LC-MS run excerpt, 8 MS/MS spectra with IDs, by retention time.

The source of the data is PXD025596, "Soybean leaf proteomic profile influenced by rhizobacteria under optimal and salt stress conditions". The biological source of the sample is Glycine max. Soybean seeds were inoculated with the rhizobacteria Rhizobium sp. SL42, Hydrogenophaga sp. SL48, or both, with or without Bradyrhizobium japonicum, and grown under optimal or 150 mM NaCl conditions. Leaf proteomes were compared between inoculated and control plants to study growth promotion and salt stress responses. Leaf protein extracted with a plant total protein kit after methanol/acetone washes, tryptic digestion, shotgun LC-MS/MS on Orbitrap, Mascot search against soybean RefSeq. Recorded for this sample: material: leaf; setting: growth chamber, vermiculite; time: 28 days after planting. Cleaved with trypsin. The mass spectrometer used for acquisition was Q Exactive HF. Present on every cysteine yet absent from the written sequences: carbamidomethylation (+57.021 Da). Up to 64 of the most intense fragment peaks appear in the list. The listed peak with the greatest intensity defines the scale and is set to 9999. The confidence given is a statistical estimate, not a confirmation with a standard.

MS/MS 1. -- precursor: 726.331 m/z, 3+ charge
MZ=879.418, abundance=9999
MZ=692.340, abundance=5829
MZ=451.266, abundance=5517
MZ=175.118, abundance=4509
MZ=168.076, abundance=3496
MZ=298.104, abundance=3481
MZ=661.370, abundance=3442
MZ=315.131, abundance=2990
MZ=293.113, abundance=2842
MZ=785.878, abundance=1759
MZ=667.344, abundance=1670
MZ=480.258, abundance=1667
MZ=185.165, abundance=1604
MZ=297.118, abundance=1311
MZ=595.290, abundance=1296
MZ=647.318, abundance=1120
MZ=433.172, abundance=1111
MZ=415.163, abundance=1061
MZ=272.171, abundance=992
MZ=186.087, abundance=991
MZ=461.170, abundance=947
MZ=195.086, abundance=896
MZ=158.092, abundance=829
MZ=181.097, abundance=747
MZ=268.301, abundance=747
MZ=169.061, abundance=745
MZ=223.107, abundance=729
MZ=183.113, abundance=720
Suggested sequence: QGEYEPPERPDPDTDYIR (probable)
Peak labels: 175.118 (y1) | 451.266 (y3) | 667.344 (y5) | 879.418 (y7) | 785.878 (y13^2) | 186.087 (b2) | 315.131 (b3) | 168.076 (b2-18) | 169.061 (b2-17) | 297.118 (b3-18) | 298.104 (b3-17) | 461.170 (b4-17) | 158.092 (a2) | 293.113 (EY internal) | 480.258 (PPER internal) | 692.340 (PPERPD internal)

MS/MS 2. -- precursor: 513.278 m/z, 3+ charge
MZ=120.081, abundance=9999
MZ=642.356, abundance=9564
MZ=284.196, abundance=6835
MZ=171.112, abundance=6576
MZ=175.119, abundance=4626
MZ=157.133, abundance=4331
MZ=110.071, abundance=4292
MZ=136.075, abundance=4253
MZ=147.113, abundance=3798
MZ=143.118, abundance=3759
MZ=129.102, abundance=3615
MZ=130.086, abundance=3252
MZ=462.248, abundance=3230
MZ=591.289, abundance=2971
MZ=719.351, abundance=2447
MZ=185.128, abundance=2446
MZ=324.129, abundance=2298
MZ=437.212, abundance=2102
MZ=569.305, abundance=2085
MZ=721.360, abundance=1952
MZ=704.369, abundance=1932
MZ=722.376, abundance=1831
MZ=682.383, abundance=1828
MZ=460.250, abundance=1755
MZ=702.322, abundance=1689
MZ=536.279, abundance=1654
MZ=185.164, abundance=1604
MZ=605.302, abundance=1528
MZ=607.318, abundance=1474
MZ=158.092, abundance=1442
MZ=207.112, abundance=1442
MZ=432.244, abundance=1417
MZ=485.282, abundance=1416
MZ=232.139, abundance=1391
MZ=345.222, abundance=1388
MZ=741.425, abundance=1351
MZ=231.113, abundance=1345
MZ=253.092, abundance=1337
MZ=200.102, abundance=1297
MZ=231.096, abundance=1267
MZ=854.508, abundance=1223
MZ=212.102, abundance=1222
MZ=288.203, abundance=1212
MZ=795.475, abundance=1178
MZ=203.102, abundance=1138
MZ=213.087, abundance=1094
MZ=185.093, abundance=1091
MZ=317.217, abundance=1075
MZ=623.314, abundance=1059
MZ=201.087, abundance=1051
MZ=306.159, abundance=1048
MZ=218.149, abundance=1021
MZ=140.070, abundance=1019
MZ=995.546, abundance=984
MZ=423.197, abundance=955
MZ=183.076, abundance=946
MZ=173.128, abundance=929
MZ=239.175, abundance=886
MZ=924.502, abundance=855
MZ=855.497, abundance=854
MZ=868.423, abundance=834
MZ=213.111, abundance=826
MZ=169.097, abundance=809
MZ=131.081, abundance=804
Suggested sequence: LAQTEAEILHDAVK (confident)
Peak labels: 147.113 (y1) | 317.217 (y3) | 432.244 (y4) | 569.305 (y5) | 682.383 (y6) | 795.475 (y7) | 924.502 (y8) | 995.546 (y9) | 185.128 (b2) | 129.102 (y1-18) | 130.086 (y1-17) | 704.369 (y13-17^2) | 157.133 (a2) | 324.129 (HDA internal) | 423.197 (HDAV internal) | 437.212 (LHDA internal) | 110.071 (imm H)
Probably co-isolated: AVLVPALEGR [z=2] - 171.112 (b2) | 175.119 (y1) | 232.139 (y2) | 284.196 (b3) | 642.356 (y6) | 741.425 (y7) | 854.508 (y8)

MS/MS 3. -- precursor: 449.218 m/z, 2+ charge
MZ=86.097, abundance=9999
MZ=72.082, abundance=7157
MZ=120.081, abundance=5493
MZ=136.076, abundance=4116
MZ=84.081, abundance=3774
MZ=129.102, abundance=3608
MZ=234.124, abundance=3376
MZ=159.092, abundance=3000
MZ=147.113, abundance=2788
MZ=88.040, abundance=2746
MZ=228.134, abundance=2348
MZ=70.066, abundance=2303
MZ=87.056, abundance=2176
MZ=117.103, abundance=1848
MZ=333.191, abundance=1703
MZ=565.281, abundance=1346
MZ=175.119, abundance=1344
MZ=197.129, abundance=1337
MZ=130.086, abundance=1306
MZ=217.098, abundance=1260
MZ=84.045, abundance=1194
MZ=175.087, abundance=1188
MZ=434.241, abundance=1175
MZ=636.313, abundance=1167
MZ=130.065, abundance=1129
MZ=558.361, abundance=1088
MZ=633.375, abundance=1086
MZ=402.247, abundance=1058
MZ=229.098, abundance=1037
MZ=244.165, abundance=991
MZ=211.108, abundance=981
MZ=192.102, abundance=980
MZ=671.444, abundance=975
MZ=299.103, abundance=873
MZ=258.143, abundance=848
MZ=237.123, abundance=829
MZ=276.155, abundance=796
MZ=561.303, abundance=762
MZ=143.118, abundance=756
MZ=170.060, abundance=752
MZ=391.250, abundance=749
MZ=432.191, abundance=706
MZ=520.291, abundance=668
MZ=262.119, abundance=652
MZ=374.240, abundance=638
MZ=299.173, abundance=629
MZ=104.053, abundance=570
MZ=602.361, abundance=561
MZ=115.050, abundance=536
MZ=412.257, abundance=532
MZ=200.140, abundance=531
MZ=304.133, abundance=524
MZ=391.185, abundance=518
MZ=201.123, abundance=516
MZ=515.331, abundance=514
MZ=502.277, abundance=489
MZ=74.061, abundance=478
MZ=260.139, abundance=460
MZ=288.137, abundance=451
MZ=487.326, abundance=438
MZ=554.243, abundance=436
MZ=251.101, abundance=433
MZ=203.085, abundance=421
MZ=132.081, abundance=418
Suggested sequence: NFAMTWK (confident)
Peak labels: 147.113 (y1) | 333.191 (y2) | 434.241 (y3) | 565.281 (y4) | 636.313 (y5) | 262.119 (b2) | 129.102 (y1-18) | 130.086 (y1-17) | 87.056 (a1) | 234.124 (a2) | 304.133 (AMT internal) | 74.061 (imm T) | 84.081 (imm K-17) | 104.053 (imm M) | 120.081 (imm F) | 159.092 (imm W)

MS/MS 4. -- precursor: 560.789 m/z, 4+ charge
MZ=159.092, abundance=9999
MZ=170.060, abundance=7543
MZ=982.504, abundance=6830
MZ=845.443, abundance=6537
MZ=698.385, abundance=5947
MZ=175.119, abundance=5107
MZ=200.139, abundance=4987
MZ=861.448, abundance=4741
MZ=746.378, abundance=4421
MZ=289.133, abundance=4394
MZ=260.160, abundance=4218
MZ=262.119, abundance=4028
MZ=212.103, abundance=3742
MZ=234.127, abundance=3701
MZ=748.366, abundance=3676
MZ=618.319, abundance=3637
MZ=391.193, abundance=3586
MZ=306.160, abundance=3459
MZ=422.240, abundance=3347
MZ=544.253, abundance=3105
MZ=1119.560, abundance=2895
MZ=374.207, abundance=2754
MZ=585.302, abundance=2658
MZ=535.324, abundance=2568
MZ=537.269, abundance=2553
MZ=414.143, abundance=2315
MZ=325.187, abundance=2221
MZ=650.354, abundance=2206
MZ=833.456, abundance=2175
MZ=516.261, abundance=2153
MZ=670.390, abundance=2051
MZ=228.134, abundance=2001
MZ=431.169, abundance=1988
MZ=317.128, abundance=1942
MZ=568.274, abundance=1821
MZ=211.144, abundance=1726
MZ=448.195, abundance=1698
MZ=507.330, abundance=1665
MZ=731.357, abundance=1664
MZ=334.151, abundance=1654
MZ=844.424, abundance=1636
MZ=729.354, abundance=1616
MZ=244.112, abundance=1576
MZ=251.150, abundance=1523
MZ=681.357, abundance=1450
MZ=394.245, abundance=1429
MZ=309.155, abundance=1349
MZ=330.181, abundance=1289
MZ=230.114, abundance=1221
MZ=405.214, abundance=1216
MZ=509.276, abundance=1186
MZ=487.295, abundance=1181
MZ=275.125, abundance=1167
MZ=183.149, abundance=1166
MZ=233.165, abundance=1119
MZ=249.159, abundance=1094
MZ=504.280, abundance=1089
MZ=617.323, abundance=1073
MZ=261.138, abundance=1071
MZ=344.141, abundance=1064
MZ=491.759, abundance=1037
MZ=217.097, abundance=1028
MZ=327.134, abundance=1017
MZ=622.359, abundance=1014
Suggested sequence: WFNLFATQLHHVQNLTDR (confident)
Peak labels: 175.119 (y1) | 391.193 (y3) | 504.280 (y4) | 618.319 (y5) | 746.378 (y6) | 845.443 (y7) | 982.504 (y8) | 491.759 (y8^2) | 1119.560 (y9) | 334.151 (b2) | 448.195 (b3) | 617.323 (b15^3) | 729.354 (y6-17) | 431.169 (b3-17) | 544.253 (b4-17) | 306.160 (a2) | 159.092 (imm W)
Probably co-isolated: LPNPLYYIQ [z=2] - 211.144 (b2) | 260.160 (y2) | 325.187 (b3) | 422.240 (b4) | 535.324 (b5) | 698.385 (b6) | 861.448 (b7)

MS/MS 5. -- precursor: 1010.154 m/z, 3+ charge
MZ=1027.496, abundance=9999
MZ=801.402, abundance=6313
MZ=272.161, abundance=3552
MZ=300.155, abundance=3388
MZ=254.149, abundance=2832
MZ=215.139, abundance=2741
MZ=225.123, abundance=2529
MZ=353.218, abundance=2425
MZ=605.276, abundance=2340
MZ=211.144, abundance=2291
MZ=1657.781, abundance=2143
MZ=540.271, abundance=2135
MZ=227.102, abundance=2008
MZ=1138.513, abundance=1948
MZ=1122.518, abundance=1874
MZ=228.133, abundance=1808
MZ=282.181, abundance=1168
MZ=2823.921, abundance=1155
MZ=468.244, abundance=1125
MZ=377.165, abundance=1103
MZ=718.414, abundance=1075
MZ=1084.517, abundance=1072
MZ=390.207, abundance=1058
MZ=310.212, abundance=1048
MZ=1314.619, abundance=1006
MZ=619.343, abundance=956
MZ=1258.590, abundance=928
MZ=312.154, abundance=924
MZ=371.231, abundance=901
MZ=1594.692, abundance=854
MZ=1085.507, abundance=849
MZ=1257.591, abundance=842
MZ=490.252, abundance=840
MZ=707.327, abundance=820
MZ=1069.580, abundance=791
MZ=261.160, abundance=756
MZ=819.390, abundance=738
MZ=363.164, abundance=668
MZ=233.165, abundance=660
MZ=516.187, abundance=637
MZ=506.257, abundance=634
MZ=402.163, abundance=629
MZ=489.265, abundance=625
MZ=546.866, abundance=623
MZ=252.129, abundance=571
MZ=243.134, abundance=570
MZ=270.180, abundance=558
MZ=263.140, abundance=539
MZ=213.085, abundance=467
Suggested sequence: TAVVYALADEAEPALADATEPEPVDLDDK (probable)
Peak labels: 377.165 (y3) | 490.252 (y4) | 605.276 (y5) | 801.402 (y7) | 1027.496 (y9) | 1257.591 (y11) | 272.161 (b3) | 371.231 (b4) | 718.414 (b7) | 1138.513 (y10-18) | 254.149 (b3-18) | 353.218 (b4-18) | 227.102 (EP internal) | 263.140 (VY internal) | 270.180 (AVV internal) | 282.181 (PAL internal) | 300.155 (LAD internal) | 312.154 (PVD internal) | 468.244 (PALAD internal) | 540.271 (PVDLD internal) | 1258.590 (y11 13C)

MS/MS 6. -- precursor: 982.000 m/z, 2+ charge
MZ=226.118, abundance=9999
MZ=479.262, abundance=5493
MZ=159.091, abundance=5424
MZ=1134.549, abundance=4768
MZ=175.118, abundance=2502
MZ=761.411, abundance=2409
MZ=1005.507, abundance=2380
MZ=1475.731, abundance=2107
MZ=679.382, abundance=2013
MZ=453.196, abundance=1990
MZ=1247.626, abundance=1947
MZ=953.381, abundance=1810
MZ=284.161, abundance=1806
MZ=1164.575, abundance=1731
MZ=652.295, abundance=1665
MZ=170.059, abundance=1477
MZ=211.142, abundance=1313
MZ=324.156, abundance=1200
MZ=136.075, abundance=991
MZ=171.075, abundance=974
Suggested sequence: TSLWDLLESTLTYQHR (probable)
Peak labels: 175.118 (y1) | 1005.507 (y8) | 1134.549 (y9) | 1247.626 (y10) | 1475.731 (y12) | 171.075 (b2-18) | 284.161 (b3-18) | 136.075 (imm Y) | 159.091 (imm W)

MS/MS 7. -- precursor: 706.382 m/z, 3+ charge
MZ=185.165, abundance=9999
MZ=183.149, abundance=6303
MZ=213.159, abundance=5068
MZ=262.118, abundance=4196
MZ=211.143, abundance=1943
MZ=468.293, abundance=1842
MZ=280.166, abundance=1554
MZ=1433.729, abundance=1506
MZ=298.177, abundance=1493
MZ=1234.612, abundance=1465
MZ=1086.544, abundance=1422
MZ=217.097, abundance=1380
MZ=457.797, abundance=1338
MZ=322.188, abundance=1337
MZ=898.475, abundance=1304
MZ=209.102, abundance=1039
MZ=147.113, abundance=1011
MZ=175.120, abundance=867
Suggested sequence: LVFNPISIFDVCMIHAIK (probable)
Peak labels: 147.113 (y1) | 468.293 (y4) | 1086.544 (y9) | 1433.729 (y12) | 213.159 (b2) | 185.165 (a2) | 183.149 (PI-28 internal) | 209.102 (HA internal) | 211.143 (PI internal) | 262.118 (FN internal) | 280.166 (PIS-18 internal) | 298.177 (PIS internal) | 322.188 (IHA internal)

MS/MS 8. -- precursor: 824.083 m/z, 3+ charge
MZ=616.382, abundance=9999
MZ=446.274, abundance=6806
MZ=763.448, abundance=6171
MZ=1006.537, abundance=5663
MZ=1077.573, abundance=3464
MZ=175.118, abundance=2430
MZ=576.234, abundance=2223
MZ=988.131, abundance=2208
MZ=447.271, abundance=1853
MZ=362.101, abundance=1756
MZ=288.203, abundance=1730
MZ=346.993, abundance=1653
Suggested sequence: VSNQLYLTMDDLADQFGIGTLR (probable)
Peak labels: 175.118 (y1) | 288.203 (y2) | 446.274 (y4) | 616.382 (y6) | 763.448 (y7) | 1006.537 (y9) | 1077.573 (y10) | 362.101 (MDD internal)